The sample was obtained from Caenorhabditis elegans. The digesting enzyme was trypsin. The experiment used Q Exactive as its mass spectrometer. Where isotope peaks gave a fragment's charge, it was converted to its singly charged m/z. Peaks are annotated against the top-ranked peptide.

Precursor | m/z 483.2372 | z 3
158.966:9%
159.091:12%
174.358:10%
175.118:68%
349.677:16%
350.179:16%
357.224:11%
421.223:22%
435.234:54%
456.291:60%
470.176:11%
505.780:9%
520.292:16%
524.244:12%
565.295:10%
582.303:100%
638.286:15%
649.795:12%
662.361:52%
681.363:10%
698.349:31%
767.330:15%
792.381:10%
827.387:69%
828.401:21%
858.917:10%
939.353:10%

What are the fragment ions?
175.118 is y1; 435.234 is y3; 582.303 is y4; 681.363 is y5; 524.244 is b5; 638.286 is b6; 767.330 is b7

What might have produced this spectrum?
- HGTLDNEVFPYR (0.99)

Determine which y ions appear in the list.
y1, y3, y4 and y5.

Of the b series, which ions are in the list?
b5, b6 and b7.

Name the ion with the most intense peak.
m/z 582.303 = y4; the last 4 residues (FPYR), charge 1+.

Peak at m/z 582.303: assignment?
mz=582.303; ion=y4; description=the last 4 residues (FPYR), charge 1+